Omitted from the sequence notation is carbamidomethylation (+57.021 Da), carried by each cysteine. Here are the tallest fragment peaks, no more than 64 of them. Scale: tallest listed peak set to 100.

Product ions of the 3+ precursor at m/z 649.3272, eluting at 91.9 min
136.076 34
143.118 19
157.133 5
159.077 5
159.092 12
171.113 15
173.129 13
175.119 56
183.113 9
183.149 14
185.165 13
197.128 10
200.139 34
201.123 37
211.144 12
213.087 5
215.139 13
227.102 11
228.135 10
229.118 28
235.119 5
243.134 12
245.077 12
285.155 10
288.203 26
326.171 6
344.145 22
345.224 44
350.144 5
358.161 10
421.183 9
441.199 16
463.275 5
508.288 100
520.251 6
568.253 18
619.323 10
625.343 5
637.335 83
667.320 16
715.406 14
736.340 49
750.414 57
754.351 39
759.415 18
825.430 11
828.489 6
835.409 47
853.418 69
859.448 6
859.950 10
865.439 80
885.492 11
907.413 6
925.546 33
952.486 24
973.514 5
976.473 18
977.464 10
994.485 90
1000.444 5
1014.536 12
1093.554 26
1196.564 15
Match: VPHDAFSVVEDLEYGIR
Conf.: very high
Molecular formula: C88H132N22O28
Calculated monoisotopic mass: 1944.9581 Da
Error: +0.8 ppm
Matched intensity: 78%
Cleavages seen: 13 of 16
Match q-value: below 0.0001
Neutral mass: 1944.960 Da
Annotated peaks:
y4 508.29
y8 994.49
y5 637.34
y7 865.44
b8 853.42
y6 750.41
y1 175.12
b7-H2O 736.34
b8-H2O 835.41
y3 345.22
b7 754.35
int. VE-CO 201.12
immonium Y 136.08
int. VE 229.12
y2 288.20
y9 1093.55
b9 952.49
int. VED 344.15
int. GI-CO 143.12
y8-H2O 976.47
int. PHDAF 568.25
b6 667.32
b11 1196.56
int. GI 171.11
int. LE-CO 215.14
int. ED 245.08
int. LE 243.13
a8 825.43
int. EDL 358.16
y5-H2O 619.32
b2 197.13
y8-NH3 977.46
int. PHDA 421.18
b5 520.25
int. PH 235.12
int. PHD 350.14

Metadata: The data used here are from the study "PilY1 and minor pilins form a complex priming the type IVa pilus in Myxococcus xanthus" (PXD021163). Species of origin: Myxococcus xanthus DK 1622. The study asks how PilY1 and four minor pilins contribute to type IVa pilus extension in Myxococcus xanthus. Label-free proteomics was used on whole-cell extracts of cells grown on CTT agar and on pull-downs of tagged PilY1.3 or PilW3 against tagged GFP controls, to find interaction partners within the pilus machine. Conditions of this sample: strain: DK1622 derivative. Peptides were produced with trypsin as the protease. Instrument of acquisition: Q Exactive.